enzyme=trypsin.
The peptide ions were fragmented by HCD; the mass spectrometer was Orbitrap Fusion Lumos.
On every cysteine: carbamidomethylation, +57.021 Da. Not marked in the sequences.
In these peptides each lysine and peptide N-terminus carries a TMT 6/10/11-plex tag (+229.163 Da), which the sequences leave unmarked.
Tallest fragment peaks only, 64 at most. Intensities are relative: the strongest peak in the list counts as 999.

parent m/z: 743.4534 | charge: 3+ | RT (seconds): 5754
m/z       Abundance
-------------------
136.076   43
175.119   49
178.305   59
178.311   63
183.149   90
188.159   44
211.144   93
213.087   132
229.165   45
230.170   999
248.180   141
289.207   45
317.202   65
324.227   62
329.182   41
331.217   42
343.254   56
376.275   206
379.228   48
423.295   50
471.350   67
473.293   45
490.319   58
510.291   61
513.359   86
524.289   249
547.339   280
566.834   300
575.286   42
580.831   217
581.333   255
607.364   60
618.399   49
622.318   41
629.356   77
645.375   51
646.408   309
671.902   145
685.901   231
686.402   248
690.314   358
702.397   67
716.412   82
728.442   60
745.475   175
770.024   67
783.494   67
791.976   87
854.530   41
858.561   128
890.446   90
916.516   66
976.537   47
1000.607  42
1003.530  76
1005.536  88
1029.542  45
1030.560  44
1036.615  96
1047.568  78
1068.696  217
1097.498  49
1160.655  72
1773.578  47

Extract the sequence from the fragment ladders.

Precursor m/z = 743.4534, charge = 3+, neutral mass = 2227.338 Da.

y ions, from the C-terminus, starting at water plus a proton (19.018):
y1 376.275: +357.257 = K(+229.16)
y2 490.319: +114.044 = N
y3 547.339: +57.020 = G
y4 646.408: +99.069 = V
y5 745.475: +99.067 = V
y6 858.561: +113.086 = L/I
y8 1068.696: +210.135 = a gap, perhaps L/I + P
Step from the last y ion to MH+: 1159.65 = a gap that this step does not resolve

b ladder from the N-terminus, baseline proton = 1.007:
b1 317.202: +316.195 = S with the terminal +229.16
b3 575.286: +258.084 = possibly E + E
b4 690.314: +115.028 = D
b5 1047.568: +357.254 = K(+229.16)
b6 1160.655: +113.087 = L/I

Putting the steps together: S{258.084}DKL{210.135}LVVGNK. This is not a full sequence. Read L as L or I.

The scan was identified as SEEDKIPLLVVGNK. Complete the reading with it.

258.084 = EE (calculated 258.085)
210.135 = PL (calculated 210.137)
The whole peptide comes to 2227.340 Da, against 2227.338 measured.

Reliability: firm
Peak annotations: [(183.149, "int(IP-28)"), (211.144, "int(IP)"), (230.170, "tag ion"), (289.207, "a1"), (317.202, "b1"), (324.227, "int(IPL)"), (376.275, "y1"), (423.295, "int(PLLV)"), (471.350, "int(KI)"), (473.293, "y2-17"), (490.319, "y2"), (524.289, "b5^2"), (547.339, "y3"), (575.286, "b3"), (580.831, "b6^2"), (581.333, "b6^2 iso1"), (629.356, "b7^2"), (646.408, "y4"), (685.901, "b8^2"), (686.402, "b8^2 iso1"), (690.314, "b4"), (745.475, "y5"), (770.024, "y10^2"), (791.976, "b10^2"), (858.561, "y6"), (1047.568, "b5"), (1068.696, "y8"), (1160.655, "b6")]